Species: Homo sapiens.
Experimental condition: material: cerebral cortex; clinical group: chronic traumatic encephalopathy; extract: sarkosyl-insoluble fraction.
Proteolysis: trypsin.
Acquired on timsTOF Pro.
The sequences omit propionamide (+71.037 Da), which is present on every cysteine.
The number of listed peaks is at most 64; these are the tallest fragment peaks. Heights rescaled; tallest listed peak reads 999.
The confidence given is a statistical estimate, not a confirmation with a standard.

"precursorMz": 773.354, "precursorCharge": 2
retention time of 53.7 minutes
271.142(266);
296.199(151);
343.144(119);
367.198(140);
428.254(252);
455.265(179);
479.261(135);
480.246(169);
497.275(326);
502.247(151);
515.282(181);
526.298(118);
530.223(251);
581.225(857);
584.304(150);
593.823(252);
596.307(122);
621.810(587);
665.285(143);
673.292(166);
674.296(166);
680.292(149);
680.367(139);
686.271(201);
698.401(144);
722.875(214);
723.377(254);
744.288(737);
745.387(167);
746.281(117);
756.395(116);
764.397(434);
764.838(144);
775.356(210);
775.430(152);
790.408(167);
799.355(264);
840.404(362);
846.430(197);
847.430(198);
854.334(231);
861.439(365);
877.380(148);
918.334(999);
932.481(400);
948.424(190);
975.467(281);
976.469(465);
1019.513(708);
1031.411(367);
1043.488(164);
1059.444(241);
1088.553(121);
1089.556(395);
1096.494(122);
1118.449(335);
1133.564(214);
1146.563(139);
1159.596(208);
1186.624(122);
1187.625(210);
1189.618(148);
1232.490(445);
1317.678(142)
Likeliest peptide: ISLNSLCYGDM[Oxidation]DK
Probability: 0.99
Close rivals: -
Theoretical neutral mass: 1544.6851 Da; Share of listed intensity explained: 33%; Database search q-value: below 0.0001; Observed mass: 1544.693 Da; Order not shown by the fragments: I1-S2, G9-K13
Labelled peaks: 581.225 [y5], 744.288 [y6 +Y], 918.334 [y7 +C], 1031.411 [y8 +L], 1118.449 [y9 +S], 1232.490 [y10 +N], 673.292 [y11^2+ +L], 428.254 [b4], 515.282 [b5 +S], 680.292 [y6-CH4SO], 854.334 [y7-CH4SO], 296.199 [b3-H2O], 497.275 [b5-H2O], 764.838 [precursor-NH3^2+]
Looks chimeric with: AQALAIETEAELQR (2+), giving 271.142 [b3], 745.387 [y6], 846.430 [y7], 1088.553 [y9], 1159.596 [y10]